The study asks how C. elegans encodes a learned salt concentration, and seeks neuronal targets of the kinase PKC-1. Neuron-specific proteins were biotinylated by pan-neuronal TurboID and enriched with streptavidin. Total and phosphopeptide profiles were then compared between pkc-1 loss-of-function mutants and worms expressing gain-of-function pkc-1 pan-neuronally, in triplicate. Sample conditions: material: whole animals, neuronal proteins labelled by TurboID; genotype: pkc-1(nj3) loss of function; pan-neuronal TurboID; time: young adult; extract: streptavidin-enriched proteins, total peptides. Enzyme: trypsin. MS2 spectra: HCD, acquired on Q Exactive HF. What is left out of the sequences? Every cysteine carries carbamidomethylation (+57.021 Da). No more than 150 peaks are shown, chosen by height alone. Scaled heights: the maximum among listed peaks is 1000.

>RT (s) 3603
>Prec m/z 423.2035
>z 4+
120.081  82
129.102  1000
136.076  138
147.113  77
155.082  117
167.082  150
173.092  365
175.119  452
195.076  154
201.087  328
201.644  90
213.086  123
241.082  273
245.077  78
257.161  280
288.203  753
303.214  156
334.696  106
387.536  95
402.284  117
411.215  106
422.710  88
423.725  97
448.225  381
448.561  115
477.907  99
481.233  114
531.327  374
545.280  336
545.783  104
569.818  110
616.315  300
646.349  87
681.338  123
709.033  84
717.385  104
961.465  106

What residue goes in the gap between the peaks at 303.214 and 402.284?
The residue mass of valine (V) is 99.068, which matches the gap of 99.070.

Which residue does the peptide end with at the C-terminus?
Arginine, written R.

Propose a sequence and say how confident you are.
EEAEAAKDEADEVKR
Confidence in the match: 0.99

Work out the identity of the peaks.
173.092 = int EA-CO | 175.119 = y1 | 201.087 = int EA | 201.644 = y3²⁺ | 241.082 = b2-H2O | 245.077 = int DE | 257.161 = y4-H2O²⁺ | 303.214 = y2 | 387.536 = y10³⁺ | 402.284 = y3 | 411.215 = y11³⁺ | 477.907 = y13³⁺ | 481.233 = y8²⁺ | 531.327 = y4 | 545.280 = y9²⁺ | 545.783 = y9²⁺+i | 616.315 = y11²⁺ | 646.349 = y5 | 717.385 = y6 | 961.465 = y8